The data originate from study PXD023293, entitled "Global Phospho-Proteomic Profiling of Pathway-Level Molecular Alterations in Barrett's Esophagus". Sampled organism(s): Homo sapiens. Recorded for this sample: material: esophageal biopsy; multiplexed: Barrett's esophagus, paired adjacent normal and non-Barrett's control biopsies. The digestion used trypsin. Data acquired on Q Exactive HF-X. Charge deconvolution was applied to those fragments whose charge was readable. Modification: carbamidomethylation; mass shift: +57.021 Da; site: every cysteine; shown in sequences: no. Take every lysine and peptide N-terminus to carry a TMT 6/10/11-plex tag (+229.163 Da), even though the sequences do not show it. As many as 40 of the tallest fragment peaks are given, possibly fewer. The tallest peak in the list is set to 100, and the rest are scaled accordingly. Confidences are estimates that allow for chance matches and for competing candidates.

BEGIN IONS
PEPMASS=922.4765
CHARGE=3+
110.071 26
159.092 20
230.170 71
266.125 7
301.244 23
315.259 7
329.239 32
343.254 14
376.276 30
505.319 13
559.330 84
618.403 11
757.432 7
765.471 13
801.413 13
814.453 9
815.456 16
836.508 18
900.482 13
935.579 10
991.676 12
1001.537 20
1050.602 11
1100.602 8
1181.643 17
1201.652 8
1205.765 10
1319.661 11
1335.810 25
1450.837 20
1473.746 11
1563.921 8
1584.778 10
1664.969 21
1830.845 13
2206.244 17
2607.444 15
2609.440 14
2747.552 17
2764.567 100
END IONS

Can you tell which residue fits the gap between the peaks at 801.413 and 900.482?
The gap is 99.069, which matches valine (V), residue mass 99.068.

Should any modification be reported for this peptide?
Modifications to report: none.

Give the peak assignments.
376.276 = y1, 505.319 = y2, 618.403 = y3, 765.471 = y4, 836.508 = y5, 935.579 = y6, 1050.602 = y7, 1181.643 = y8, 329.239 = b1, 801.413 = b5, 900.482 = b6, 1319.661 = b10, 1584.778 = b12, 1830.845 = b14, 301.244 = a1, 110.071 = imm(H), 230.170 = cleaved tag

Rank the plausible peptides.
VPCNTVFGSQHQMDVAFLEK 0.99

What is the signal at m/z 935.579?
The signal at m/z 935.579 is annotated y6: the last 6 residues (VAFLEK), charge 1+.

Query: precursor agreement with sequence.
Using the theoretical m/z of 922.4767, one obtains an error of -0.2 ppm.

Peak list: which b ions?
b1, b5, b6, b10, b12 and b14.